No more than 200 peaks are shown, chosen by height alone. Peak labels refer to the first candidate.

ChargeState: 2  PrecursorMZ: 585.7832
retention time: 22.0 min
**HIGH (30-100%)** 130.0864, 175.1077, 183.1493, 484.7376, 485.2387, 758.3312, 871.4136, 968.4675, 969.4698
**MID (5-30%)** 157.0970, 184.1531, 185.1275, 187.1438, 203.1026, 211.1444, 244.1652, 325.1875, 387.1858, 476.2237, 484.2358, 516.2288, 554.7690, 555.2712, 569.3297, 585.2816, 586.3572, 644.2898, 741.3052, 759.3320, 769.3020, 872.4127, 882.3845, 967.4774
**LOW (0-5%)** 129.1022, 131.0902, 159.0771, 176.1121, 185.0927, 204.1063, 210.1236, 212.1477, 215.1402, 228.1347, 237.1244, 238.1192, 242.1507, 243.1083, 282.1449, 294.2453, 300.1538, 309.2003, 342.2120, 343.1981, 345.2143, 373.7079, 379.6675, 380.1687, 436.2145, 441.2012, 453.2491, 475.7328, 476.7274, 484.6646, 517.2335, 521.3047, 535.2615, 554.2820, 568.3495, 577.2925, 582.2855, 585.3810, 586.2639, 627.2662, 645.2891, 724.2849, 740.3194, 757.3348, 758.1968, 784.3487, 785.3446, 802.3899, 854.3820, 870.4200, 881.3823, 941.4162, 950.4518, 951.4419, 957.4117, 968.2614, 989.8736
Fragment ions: y1+ +R(+10) (185.1275) | y3+ +SD (387.1858) | y4+ +E (516.2288) | y5+ +Q (644.2898) | y6+ +N (758.3312) | y6++ (379.6675) | y7++ +L (436.2145) | y8+ +P (968.4675) | y8++ (484.7376) | y9++ +T (535.2615) | b2+ +TT (203.1026) | b3+ +P (300.1538) | b8+ (871.4136) | y5-NH3+ (627.2662) | y6-H2O+ (740.3194) | y6-NH3+ (741.3052) | y8-H2O+ (950.4518) | y8-NH3+ (951.4419) | y8-H2O++ (475.7328) | y8-NH3++ (476.2237) | b2-H2O+ (185.0927) | b3-H2O+ (282.1449) | b8-NH3+ (854.3820) | a2+ (175.1077) | int(PL-CO) (183.1493) | int(PL) (211.1444) | int(LN) (228.1347) | int(NQ) (243.1083) | int(PLN) (325.1875) | int(PLNQ) (453.2491) | int(LNQE) (485.2387) | int(PLNQE) (582.2855) | a2+ iso1 (176.1121) | int(PL-CO) iso1 (184.1531) | b2+ iso1 (204.1063) | int(PL) iso1 (212.1477) | y6++ iso1 (380.1687) | y8-NH3++ iso1 (476.7274) | y4+ iso1 (517.2335) | y5+ iso1 (645.2891) | y6+ iso1 (759.3320) | b8+ iso1 (872.4127) | y8+ iso1 (969.4698)
Suggested sequence: TTPLNQESDR(+10)
P(correct): 99%
Theoretical neutral mass: 1169.5552 Da
Bonds covered: 9 of 9
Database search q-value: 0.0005
Organism: Homo sapiens
Precursor neutral mass: 1169.552 Da

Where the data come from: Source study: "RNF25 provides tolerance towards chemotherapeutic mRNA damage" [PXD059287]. Material from Homo sapiens was analysed. SILAC HAP1 lysates (RIPA, 500 mM NaCl, sonication) pooled 1:1:1, acetone precipitated, trypsin digested; diGly antibody or TiO2 enrichment, SCX fractionation, StageTips; nanoLC C18 55 cm, DDA top15 HCD on Orbitrap. Peptides were generated by digestion with trypsin. These are HCD spectra acquired on Q Exactive Plus.